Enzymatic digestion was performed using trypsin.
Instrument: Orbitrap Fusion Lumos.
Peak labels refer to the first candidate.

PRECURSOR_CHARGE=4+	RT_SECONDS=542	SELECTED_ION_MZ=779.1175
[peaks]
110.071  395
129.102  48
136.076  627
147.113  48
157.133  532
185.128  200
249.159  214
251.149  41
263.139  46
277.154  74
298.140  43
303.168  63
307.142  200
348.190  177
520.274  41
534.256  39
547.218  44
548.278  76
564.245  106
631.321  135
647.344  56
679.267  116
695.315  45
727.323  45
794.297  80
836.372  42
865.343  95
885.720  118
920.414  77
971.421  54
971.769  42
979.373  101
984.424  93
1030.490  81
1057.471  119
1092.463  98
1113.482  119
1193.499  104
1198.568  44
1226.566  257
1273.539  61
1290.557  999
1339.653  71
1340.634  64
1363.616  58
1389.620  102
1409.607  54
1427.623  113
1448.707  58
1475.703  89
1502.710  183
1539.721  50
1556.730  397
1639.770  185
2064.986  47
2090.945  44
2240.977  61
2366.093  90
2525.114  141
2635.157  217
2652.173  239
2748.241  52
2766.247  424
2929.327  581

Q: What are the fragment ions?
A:
Imm-H: 110.071
y1-H2O: 129.102
Imm-Y: 136.076
y1: 147.113
a2: 157.133
b2: 185.128
int(LY-CO): 249.159
int(LH): 251.149
int(LY): 277.154
y2: 307.142
b3: 348.190
y4-NH3: 547.218
y4: 564.245
y5: 679.267
y6: 794.297
y7: 865.343
y8: 979.373
y9: 1092.463
y10: 1193.499
y11-NH3: 1273.539
y11: 1290.557
b23 2+: 1339.653
y12-H2O: 1409.607
y12: 1427.623
b13-NH3: 1556.730
y19: 2240.977
y21: 2525.114
y22-H2O: 2635.157
y23-H2O: 2748.241
y23: 2766.247
y24: 2929.327

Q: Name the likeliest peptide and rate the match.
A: ALYLQQRPEDETELHPTLNADDQEC[+57.0215]K (0.99)

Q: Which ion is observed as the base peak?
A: That peak, m/z 1290.557, is y11: the last 11 residues (PTLNADDQECK), charge 1+.

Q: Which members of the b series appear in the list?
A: b2, b3 and b23.

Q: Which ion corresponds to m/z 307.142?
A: For m/z 307.142, the assignment is y2: the last 2 residues (CK), charge 1+.

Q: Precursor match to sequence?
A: The m/z should be 779.1175 in theory, so the error is 0.0 ppm.